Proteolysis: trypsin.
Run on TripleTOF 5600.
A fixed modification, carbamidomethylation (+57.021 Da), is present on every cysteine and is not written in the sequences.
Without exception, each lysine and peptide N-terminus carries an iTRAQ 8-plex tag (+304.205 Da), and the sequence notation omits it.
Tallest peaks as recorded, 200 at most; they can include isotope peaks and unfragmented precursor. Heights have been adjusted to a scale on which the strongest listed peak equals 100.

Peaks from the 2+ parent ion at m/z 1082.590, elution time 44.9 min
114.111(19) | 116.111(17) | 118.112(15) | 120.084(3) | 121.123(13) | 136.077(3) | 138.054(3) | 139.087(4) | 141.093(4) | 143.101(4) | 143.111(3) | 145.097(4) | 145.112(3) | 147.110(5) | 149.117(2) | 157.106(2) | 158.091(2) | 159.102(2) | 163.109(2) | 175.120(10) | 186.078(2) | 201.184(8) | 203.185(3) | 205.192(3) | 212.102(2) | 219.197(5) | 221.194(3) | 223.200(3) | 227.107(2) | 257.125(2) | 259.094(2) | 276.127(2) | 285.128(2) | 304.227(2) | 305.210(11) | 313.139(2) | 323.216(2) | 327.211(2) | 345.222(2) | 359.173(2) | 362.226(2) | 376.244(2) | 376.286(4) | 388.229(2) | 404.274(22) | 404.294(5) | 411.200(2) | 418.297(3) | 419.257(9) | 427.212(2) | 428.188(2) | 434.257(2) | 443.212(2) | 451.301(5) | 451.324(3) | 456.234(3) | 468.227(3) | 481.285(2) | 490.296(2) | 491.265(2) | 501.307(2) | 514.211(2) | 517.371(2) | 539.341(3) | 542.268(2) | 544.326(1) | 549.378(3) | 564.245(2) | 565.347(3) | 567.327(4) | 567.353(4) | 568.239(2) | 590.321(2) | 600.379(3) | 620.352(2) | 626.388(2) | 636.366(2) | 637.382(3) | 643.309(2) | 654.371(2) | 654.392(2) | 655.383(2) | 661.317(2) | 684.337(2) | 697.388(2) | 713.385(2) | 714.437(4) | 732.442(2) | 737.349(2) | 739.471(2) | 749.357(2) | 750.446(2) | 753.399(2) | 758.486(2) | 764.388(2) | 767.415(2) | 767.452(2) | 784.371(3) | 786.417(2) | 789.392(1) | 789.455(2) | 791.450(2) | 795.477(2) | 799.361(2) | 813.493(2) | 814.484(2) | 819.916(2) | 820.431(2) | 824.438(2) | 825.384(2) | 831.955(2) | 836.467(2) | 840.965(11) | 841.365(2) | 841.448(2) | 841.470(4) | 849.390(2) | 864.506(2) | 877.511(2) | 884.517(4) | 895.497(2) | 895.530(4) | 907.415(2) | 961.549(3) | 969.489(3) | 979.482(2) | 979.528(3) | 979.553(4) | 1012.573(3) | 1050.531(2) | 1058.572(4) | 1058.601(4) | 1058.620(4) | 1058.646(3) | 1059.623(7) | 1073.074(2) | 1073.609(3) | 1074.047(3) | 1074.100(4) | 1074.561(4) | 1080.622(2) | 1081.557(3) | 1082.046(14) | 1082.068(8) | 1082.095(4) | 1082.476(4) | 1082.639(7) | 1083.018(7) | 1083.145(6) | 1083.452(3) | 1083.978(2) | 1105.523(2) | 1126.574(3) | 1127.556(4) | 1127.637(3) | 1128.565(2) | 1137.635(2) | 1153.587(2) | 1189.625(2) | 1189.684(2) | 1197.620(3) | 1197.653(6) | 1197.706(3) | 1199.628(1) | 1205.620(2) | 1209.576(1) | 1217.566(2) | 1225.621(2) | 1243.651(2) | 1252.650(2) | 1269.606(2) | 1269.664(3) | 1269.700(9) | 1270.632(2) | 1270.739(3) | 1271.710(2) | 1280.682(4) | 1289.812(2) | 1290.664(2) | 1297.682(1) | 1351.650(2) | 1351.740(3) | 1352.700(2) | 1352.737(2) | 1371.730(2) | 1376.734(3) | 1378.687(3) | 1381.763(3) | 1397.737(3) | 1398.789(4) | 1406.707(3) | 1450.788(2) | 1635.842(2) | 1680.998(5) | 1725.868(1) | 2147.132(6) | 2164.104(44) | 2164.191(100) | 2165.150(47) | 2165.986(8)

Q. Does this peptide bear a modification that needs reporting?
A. Modifications to report: none.

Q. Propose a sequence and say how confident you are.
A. VYSLQGEAQAVNVLVNR
Estimated probability: 90%

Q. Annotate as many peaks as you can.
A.
- 114.111: reporter ion
- 116.111: reporter ion
- 118.112: reporter ion
- 121.123: reporter ion
- 136.077: Y immonium
- 158.091: y1-NH3
- 175.120: y1
- 305.210: intact tag
- 376.286: a1
- 388.229: y3
- 404.274: b1
- 434.257: y8-NH3(2+)
- 501.307: y4
- 539.341: a2
- 567.353: b2
- 600.379: y5
- 626.388: a3
- 636.366: b3-H2O
- 654.371: b3
- 697.388: y6-NH3
- 714.437: y6
- 767.452: b4
- 813.493: y7
- 877.511: b5-H2O
- 884.517: y8
- 895.530: b5
- 1012.573: y9
- 1073.609: precursor-H2O(2+)
- 1252.650: y12-NH3
- 1269.700: y12
- 1280.682: b9
- 1351.740: b10
- 1352.737: b10 M+1
- 1397.737: y13
- 1450.788: b11
- 2164.191: precursor

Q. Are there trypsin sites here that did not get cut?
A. Zero missed sites.

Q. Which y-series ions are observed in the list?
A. y1, y3, y4, y5, y6, y7, y8, y9, y12 and y13.